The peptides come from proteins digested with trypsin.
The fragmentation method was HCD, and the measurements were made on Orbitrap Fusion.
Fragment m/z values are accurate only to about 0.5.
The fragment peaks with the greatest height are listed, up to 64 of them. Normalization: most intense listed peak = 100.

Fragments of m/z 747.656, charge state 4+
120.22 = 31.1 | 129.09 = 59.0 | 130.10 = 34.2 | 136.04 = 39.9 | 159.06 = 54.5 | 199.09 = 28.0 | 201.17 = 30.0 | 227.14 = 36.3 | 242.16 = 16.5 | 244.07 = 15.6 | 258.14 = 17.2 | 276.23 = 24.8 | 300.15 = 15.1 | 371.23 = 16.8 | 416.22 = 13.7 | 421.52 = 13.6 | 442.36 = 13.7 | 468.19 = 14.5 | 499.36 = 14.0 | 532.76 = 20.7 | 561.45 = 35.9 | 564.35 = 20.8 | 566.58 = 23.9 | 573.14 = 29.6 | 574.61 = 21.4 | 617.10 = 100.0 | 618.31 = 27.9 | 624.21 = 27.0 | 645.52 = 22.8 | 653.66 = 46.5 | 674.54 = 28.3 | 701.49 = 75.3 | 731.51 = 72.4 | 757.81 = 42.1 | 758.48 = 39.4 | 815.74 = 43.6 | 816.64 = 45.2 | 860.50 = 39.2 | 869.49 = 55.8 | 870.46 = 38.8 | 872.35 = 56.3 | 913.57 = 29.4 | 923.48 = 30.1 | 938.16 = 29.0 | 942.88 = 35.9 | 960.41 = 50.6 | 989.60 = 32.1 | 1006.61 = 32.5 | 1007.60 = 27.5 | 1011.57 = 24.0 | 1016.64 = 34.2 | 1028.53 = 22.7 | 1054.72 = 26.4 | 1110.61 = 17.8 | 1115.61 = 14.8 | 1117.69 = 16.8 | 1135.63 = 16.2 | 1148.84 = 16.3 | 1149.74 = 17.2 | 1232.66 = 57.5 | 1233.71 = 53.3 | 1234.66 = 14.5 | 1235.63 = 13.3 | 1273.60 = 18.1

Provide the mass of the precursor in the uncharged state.
Neutral mass: 2986.595 Da; formula: (m/z − 1.00728) × 4.

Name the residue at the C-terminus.
Lysine [K].

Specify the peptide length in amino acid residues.
The peptide is 27 residues long.

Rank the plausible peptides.
VAATRQEIFQEQLAAVPEFQGLGPLFK [99%]

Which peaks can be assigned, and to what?
- F immonium, 120.22
- y1-H2O, 129.09
- b3, 242.16
- y2-H2O, 276.23
- b5, 499.36
- y5, 561.45
- b10^2+, 573.14
- y11^2+, 617.10
- y6, 674.54
- b12^2+, 701.49
- y7, 731.51
- b13^2+, 757.81
- b8, 869.49
- b8 iso1, 870.46
- y17-H2O^2+, 913.57
- y9-NH3, 989.60
- y9, 1006.61
- b9, 1016.64
- y10-H2O, 1117.69
- y10, 1135.63
- b21-H2O^2+, 1148.84
- y11, 1232.66
- y11 iso1, 1233.71
- b11, 1273.60

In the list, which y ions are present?
y5, y6, y7, y9, y10 and y11.

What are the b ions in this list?
b3, b5, b8, b9, b10, b11, b12 and b13.